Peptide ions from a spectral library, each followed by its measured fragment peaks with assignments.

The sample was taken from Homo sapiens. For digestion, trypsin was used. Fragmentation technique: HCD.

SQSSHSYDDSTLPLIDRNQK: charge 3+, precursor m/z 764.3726
Peak: 101.072 / 7 (Q immonium)
Peak: 102.056 / 7
Peak: 105.067 / 7
Peak: 110.072 / 18 (H immonium)
Peak: 120.082 / 11
Peak: 129.103 / 43 (y(1)-H2O)
Peak: 130.087 / 20 (y(1)-NH3)
Peak: 136.077 / 44 (Y immonium)
Peak: 147.114 / 40 (y(1))
Peak: 183.114 / 7
Peak: 183.150 / 15 (internal LP-CO)
Peak: 200.141 / 49
Peak: 204.135 / 10
Peak: 211.145 / 12 (internal LP)
Peak: 216.099 / 19 (b(2))
Peak: 228.135 / 10
Peak: 258.145 / 10 (y(2)-NH3)
Peak: 260.198 / 10
Peak: 273.163 / 10 (y(4)++)
Peak: 406.194 / 9
Peak: 419.158 / 8
Peak: 446.263 / 10
Peak: 483.778 / 11 (y(8)-NH3++)
Peak: 492.288 / 80 (y(8)++)
Peak: 504.188 / 10 (b(9)++)
Peak: 519.283 / 13
Peak: 545.322 / 14 (y(4))
Peak: 548.833 / 7 (y(9)++)
Peak: 580.219 / 17
Peak: 589.226 / 11 (b(11)-H2O++)
Peak: 618.350 / 9
Peak: 650.834 / 92
Peak: 660.350 / 14 (y(5))
Peak: 747.364 / 7
Peak: 758.380 / 7
Peak: 758.707 / 12 (precursor-NH3+++)
Peak: 759.369 / 16
Peak: 773.429 / 22 (y(6))
Peak: 781.414 / 9
Peak: 839.410 / 7 (y(14)++)
Peak: 855.481 / 10
Peak: 864.415 / 12
Peak: 864.921 / 14
Peak: 882.945 / 9 (y(15)++)
Peak: 886.525 / 13 (y(7))
Peak: 928.450 / 18
Peak: 951.972 / 7
Peak: 966.551 / 13 (y(8)-NH3)
Peak: 983.568 / 100 (y(8))
Peak: 995.993 / 9
Peak: 996.493 / 12
Peak: 1007.369 / 9 (b(9))
Peak: 1009.987 / 10
Peak: 1039.015 / 12
Peak: 1060.510 / 7
Peak: 1074.528 / 11
Peak: 1076.405 / 7 (b(10)-H2O)
Peak: 1086.550 / 8
Peak: 1159.438 / 9
Peak: 1177.444 / 16 (b(11)-H2O)
Peak: 1195.452 / 14 (b(11))
Peak: 1290.520 / 7 (b(12)-H2O)
Peak: 1300.661 / 20
Peak: 1308.552 / 11 (b(12))
Match probability: 99%

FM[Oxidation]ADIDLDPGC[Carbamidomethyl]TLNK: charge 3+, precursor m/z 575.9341
Peak: 120.081 / 69 (F immonium)
Peak: 127.087 / 8 (internal PG-CO)
Peak: 129.103 / 54 (y(1)-H2O)
Peak: 130.066 / 7
Peak: 130.087 / 22 (y(1)-NH3)
Peak: 133.044 / 8 (C(cam) immonium)
Peak: 136.076 / 25
Peak: 143.118 / 10
Peak: 147.113 / 39 (y(1))
Peak: 155.082 / 16 (internal PG)
Peak: 157.134 / 17
Peak: 169.134 / 8
Peak: 171.113 / 7
Peak: 173.128 / 11
Peak: 175.119 / 14
Peak: 183.113 / 9
Peak: 185.093 / 10 (internal DP-CO)
Peak: 199.181 / 18
Peak: 201.124 / 36 (internal DI-CO)
Peak: 213.088 / 8 (internal DP)
Peak: 214.087 / 59
Peak: 215.140 / 8 (internal TL)
Peak: 219.080 / 12 (internal M[Oxidation]A)
Peak: 226.119 / 21
Peak: 227.103 / 8
Peak: 227.176 / 7
Peak: 229.119 / 33 (internal DI)
Peak: 231.113 / 7 (b(2)-CH4SO)
Peak: 233.165 / 11
Peak: 244.130 / 9 (y(2)-NH3)
Peak: 244.166 / 8
Peak: 261.156 / 32 (y(2))
Peak: 268.167 / 9
Peak: 278.085 / 8
Peak: 287.118 / 7
Peak: 295.111 / 50 (b(2))
Peak: 307.141 / 8
Peak: 315.112 / 18 (internal PGC[Carbamidomethyl])
Peak: 325.150 / 8
Peak: 334.105 / 15 (internal M[Oxidation]AD)
Peak: 344.145 / 9 (internal DID)
Peak: 366.149 / 15 (b(3))
Peak: 374.242 / 9 (y(3))
Peak: 395.200 / 17 (y(7)++)
Peak: 398.151 / 10
Peak: 415.183 / 8 (internal ADID)
Peak: 416.162 / 12 (internal PGC[Carbamidomethyl]T)
Peak: 417.176 / 8 (b(4)-CH4SO)
Peak: 475.290 / 14 (y(4))
Peak: 481.175 / 44 (b(4))
Peak: 501.251 / 9
Peak: 511.235 / 8
Peak: 529.243 / 9 (internal PGC[Carbamidomethyl]TL)
Peak: 530.256 / 7
Peak: 566.273 / 13
Peak: 594.257 / 19 (b(5))
Peak: 635.315 / 14 (y(5))
Peak: 643.281 / 9
Peak: 644.272 / 10
Peak: 645.279 / 13
Peak: 692.341 / 44 (y(6))
Peak: 709.286 / 49 (b(6))
Peak: 772.368 / 9 (y(7)-NH3)
Peak: 789.394 / 100 (y(7))
Match probability: 99%

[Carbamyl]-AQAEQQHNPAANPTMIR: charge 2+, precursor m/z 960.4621
Peak: 175.119 / 19 (y(1))
Peak: 200.103 / 14 (internal QA)
Peak: 243.109 / 28 (b(2))
Peak: 249.098 / 7
Peak: 252.109 / 7 (internal HN)
Peak: 257.124 / 7 (internal QQ)
Peak: 267.109 / 7
Peak: 288.202 / 6 (y(2))
Peak: 297.119 / 6 (b(3)-NH3)
Peak: 300.155 / 15
Peak: 314.146 / 27 (b(3))
Peak: 329.146 / 6 (internal QAE)
Peak: 333.176 / 5
Peak: 354.156 / 7
Peak: 360.223 / 6
Peak: 371.229 / 9
Peak: 372.167 / 16
Peak: 394.185 / 6 (internal QQH)
Peak: 399.224 / 6
Peak: 400.183 / 8
Peak: 401.166 / 7
Peak: 443.188 / 17 (b(4))
Peak: 447.257 / 11
Peak: 460.313 / 7
Peak: 501.211 / 20
Peak: 518.238 / 7
Peak: 528.242 / 7
Peak: 583.273 / 7
Peak: 600.319 / 6 (y(5)-NH3)
Peak: 601.281 / 6
Peak: 611.312 / 5 (y(11)++)
Peak: 617.345 / 27 (y(5))
Peak: 619.306 / 8
Peak: 629.269 / 13
Peak: 656.303 / 9
Peak: 714.362 / 7 (y(6)-NH3)
Peak: 728.439 / 7
Peak: 731.385 / 15 (y(6))
Peak: 733.396 / 9
Peak: 742.356 / 10
Peak: 765.372 / 8
Peak: 793.365 / 7
Peak: 796.405 / 6
Peak: 802.427 / 11 (y(7))
Peak: 819.343 / 7 (b(7)-NH3)
Peak: 836.370 / 8 (b(7))
Peak: 845.486 / 26
Peak: 873.463 / 9 (y(8))
Peak: 905.393 / 6
Peak: 907.407 / 11
Peak: 930.449 / 6
Peak: 938.955 / 14
Peak: 943.490 / 12
Peak: 950.415 / 10 (b(8))
Peak: 952.452 / 7
Peak: 953.496 / 7 (y(9)-NH3)
Peak: 970.514 / 100 (y(9))
Peak: 1075.499 / 6
Peak: 1084.557 / 41 (y(10))
Peak: 1221.612 / 30 (y(11))
Peak: 1349.690 / 10 (y(12))
Peak: 1477.759 / 6
Peak: 1607.792 / 6
Peak: 1678.845 / 7
Match probability: 99%